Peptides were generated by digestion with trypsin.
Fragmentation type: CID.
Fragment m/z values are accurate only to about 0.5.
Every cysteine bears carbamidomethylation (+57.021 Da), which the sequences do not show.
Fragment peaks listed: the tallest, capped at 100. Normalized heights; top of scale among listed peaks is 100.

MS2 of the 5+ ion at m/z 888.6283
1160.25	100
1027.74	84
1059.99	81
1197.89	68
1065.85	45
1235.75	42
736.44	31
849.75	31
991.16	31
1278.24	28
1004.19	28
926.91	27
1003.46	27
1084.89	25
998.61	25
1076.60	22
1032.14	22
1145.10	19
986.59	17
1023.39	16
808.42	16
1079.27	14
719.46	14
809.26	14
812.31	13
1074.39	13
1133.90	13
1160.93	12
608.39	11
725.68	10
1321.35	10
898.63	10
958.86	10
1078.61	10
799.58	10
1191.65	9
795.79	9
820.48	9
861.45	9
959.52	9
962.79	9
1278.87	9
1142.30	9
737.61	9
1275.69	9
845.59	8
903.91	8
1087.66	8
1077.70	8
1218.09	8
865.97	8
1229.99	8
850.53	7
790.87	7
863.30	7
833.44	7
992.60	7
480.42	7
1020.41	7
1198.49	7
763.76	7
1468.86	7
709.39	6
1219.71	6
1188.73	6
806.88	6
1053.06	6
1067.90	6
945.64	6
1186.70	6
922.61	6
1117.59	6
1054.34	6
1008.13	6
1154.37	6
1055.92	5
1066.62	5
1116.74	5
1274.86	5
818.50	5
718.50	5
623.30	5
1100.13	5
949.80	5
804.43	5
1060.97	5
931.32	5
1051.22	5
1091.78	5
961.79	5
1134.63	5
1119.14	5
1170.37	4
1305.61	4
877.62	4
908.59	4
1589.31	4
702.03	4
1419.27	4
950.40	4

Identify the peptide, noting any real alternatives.
ELKEEHGYFEPQQFENPANPEVHELTTGPELLQQFEGK
Est. probability: 99%

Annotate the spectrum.
| m/z | ion |
|---|---|
| 1160.25 | b30³⁺ or y21-H2O²⁺ |
| 1027.74 | y27³⁺ |
| 1059.99 | y28³⁺ |
| 1197.89 | b31³⁺ |
| 1065.85 | b27³⁺ |
| 1235.75 | b32³⁺ |
| 736.44 | y6 |
| 849.75 | y7 |
| 1278.24 | b33³⁺ |
| 1003.46 | b16²⁺ |
| 1084.89 | b28³⁺ |
| 998.61 | b25³⁺ |
| 1076.60 | y19²⁺ |
| 1032.14 | b26³⁺ |
| 986.59 | b8 |
| 808.42 | b13²⁺ |
| 719.46 | y6-NH3 |
| 812.31 | y22³⁺ |
| 1133.90 | y20²⁺ |
| 608.39 | y5 |
| 962.79 | y8 |
| 737.61 | y6 isotope |
| 845.59 | y15²⁺ |
| 1087.66 | b18²⁺ |
| 480.42 | y4 |
| 1188.73 | y10 |
| 945.64 | y8-NH3 |
| 1274.86 | y23²⁺ |
| 1091.78 | y9 |

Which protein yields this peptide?
Cysteine synthase (cysK, P63870), residues 133 to 170.

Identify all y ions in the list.
y4, y5, y6, y7, y8, y9, y10, y15, y19, y20, y22, y23, y27 and y28.

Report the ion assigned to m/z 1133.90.
mz=1133.90; ion=y20²⁺; description=the last 20 residues (NPEVHELTTGPELLQQFEGK), charge 2+